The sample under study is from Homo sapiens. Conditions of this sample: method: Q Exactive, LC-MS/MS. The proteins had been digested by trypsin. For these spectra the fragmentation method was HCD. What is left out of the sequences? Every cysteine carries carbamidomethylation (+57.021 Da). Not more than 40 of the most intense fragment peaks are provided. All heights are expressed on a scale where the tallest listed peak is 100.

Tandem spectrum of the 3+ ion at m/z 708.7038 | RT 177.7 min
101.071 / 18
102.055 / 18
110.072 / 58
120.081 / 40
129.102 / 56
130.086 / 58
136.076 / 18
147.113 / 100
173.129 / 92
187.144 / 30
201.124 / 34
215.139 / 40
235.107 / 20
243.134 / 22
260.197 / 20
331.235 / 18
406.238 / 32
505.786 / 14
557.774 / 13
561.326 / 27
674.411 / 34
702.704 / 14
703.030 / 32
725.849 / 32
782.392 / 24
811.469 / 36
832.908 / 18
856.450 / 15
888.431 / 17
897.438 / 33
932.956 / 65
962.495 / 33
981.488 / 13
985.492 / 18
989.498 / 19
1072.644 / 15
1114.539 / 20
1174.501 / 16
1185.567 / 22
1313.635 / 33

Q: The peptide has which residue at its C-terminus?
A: Lysine (K).

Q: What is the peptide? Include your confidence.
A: SLEERIQEEAQHLTEAIK 99%

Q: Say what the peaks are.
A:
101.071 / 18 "imm Q"
102.055 / 18 "imm E"
110.072 / 58 "imm H"
120.081 / 40 "unassigned"
129.102 / 56 "y1-H2O+"
130.086 / 58 "y1-NH3+"
136.076 / 18 "unassigned"
147.113 / 100 "y1+"
173.129 / 92 "a2+"
187.144 / 30 "int(LT-CO)"
201.124 / 34 "b2+"
215.139 / 40 "int(LT)"
235.107 / 20 "unassigned"
243.134 / 22 "int(LE)"
260.197 / 20 "y2+"
331.235 / 18 "y3+"
406.238 / 32 "y7++"
505.786 / 14 "y9++"
557.774 / 13 "b9++"
561.326 / 27 "y5+"
674.411 / 34 "y6+"
702.704 / 14 "parent-H2O+++"
703.030 / 32 "parent-NH3+++"
725.849 / 32 "b12++"
782.392 / 24 "b13++"
811.469 / 36 "y7+"
832.908 / 18 "unassigned"
856.450 / 15 "b7+"
888.431 / 17 "b15-H2O++"
897.438 / 33 "b15++"
932.956 / 65 "b16++"
962.495 / 33 "y16++"
981.488 / 13 "unassigned"
985.492 / 18 "b8+"
989.498 / 19 "b17++"
1072.644 / 15 "unassigned"
1114.539 / 20 "b9+"
1174.501 / 16 "unassigned"
1185.567 / 22 "b10+"
1313.635 / 33 "b11+"